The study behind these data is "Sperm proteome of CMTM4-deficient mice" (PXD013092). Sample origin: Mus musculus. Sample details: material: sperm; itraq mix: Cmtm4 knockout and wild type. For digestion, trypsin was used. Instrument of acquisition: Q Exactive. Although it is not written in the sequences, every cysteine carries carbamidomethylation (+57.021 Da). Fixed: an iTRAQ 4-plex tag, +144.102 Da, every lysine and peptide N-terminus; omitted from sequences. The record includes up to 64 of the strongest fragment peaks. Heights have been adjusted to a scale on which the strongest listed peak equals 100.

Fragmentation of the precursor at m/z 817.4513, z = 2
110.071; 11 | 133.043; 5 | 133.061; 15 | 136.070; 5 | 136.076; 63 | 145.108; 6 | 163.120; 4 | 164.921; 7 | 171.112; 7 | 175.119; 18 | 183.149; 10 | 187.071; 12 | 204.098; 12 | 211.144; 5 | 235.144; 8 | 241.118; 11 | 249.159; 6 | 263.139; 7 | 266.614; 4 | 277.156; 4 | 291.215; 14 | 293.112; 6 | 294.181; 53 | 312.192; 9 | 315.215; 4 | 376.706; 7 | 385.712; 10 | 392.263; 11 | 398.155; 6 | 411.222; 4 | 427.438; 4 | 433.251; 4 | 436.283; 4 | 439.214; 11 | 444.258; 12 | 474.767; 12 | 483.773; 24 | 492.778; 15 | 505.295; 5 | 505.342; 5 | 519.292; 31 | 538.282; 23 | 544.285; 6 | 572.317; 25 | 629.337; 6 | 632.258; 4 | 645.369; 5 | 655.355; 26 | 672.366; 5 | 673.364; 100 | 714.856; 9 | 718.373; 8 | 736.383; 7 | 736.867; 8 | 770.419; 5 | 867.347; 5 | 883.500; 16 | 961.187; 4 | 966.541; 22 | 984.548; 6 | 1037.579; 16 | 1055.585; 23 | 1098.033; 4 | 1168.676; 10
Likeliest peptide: VAEQTPLTALYVAN
Chance of being right: 99%
Chemical formula: C71[13C]3H120N17[15N]O23 | Theoretical neutral mass: 1632.8845 Da | Mass error: +2.2 ppm | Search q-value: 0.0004 | Protein match: Aldehyde dehydrogenase, mitochondrial (Aldh2, P47738) | Protein positions: 212-225 | Protein's organism: Mus musculus | Order taken from the database: V1-A2, Y11-V12
What each peak is: 133.061 (y(1)), 204.098 (y(2)), 315.215 (b(2)), 444.258 (b(3)), 572.317 (b(4)), 673.364 (b(5)), 770.419 (b(6)), 883.500 (b(7)), 984.548 (b(8)), 1055.585 (b(9)), 1168.676 (b(10)), 187.071 (y(2)-NH3), 655.355 (b(5)-H2O), 966.541 (b(8)-H2O), 1037.579 (b(9)-H2O), 645.369 (a(5)), 171.112 (internal VA), 183.149 (internal PL-CO), 211.144 (internal PL), 235.144 (internal YV-CO), 249.159 (internal LY-CO), 263.139 (internal YV), 277.156 (internal LY), 294.181 (internal TPL-H2O), 312.192 (internal TPL), 136.076 (Imm-Y), 145.108 (cleaved tag)